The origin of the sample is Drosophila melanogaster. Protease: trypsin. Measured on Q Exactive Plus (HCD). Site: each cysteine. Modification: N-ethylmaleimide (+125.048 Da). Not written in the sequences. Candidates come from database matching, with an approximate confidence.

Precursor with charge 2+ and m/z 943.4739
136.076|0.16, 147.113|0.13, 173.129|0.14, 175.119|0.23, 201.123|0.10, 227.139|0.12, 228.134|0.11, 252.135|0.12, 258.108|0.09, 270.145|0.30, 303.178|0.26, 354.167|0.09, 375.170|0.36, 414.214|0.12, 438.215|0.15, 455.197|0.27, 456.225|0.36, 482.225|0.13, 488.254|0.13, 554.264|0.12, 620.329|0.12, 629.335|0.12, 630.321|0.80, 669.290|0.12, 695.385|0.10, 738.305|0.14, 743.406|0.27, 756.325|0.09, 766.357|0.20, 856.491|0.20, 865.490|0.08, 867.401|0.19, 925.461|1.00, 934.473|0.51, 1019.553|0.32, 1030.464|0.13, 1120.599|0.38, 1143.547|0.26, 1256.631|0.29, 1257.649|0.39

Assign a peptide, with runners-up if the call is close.
[Gln->pyro-Glu]-QIEQFHTYLLPTEQR
Confidence: near certain
Lower-ranked matches: nothing close

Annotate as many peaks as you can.
630.321 [y5], 934.473 [p-H2O++], 1120.599 [y9], 1019.553 [y8], 1256.631 [b10], 743.406 [y6], 303.178 [y2], 1143.547 [b9], 175.119 [y1], 856.491 [y7], 766.357 [b6], 867.401 [b7], 136.076 [imm(Y)], 1030.464 [b8], 482.225 [b4], 629.335 [y10++], 620.329 [y10-H2O++], 414.214 [y3-H2O], 258.108 [internal EQ], 354.167 [b3]

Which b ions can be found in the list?
b3, b4, b6, b7, b8, b9 and b10.

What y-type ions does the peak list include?
y1, y2, y5, y6, y7, y8, y9 and y10.

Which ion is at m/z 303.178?
Peak m/z 303.178 -> y2: the last 2 residues (QR), charge 1+.

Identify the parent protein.
Pericentrin-like protein, isoform F (Plp, Q400N2), residues 815 to 829.